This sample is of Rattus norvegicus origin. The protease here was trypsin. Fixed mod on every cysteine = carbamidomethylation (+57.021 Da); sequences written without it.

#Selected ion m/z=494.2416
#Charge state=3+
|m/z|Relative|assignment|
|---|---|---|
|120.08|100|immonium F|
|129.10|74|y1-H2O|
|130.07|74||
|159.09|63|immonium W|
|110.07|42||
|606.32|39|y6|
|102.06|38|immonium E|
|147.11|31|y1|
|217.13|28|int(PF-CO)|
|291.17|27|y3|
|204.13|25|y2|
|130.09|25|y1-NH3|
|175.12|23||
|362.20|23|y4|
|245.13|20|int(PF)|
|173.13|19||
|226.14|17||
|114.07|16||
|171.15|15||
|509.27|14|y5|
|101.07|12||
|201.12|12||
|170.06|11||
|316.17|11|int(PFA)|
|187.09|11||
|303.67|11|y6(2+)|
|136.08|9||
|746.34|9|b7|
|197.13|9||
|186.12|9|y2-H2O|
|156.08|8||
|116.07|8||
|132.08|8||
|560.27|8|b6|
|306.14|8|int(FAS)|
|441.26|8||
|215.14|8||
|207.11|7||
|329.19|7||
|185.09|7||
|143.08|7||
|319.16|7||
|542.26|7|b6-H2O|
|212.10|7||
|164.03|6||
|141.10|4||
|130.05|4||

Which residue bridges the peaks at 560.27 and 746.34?
The gap amounts to 186.07; the matching residue is tryptophan (W) at residue mass 186.08.

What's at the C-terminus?
Lysine (K)

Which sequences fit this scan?
KTADGSWEPFASGK
ID confidence: 99%

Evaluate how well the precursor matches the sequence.
The m/z should be 494.2404 in theory, so the error is +2.4 ppm.